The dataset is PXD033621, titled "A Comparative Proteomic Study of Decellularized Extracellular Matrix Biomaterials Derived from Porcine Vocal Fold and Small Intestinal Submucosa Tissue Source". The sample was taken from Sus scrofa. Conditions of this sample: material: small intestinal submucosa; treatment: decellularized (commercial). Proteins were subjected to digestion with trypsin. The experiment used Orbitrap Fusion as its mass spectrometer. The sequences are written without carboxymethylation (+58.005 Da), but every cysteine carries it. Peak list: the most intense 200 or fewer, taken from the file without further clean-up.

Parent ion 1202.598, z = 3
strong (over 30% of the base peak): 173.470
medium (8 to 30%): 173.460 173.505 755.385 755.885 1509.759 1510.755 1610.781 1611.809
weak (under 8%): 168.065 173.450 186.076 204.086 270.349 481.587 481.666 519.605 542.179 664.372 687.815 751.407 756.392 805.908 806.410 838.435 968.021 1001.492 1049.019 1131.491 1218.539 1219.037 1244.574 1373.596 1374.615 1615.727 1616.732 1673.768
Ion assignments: 664.372 y6, 751.407 y7, 838.435 y8, 1001.492 y9, 1509.759 y15, 755.385 y15++, 1610.781 y16, 805.908 y16++, 1131.491 b10, 1244.574 b11, 1373.596 b12, 1615.727 b14, 1049.019 b19++, 1673.768 y32-H2O++, 755.885 y15++ isotope, 756.392 y15++ 2nd isotope, 806.410 y16++ isotope, 1510.755 y15 isotope, 1616.732 b14 isotope
Suggested sequence: KLDDQSEDEALELEGPLITPGPGSIYSSPGLYSK (0.90)
Modified residues: none | Chemical formula: C159H249N37O58 | Backbone bonds with an ion: 10 of 33 | Measured neutral mass: 3604.772 Da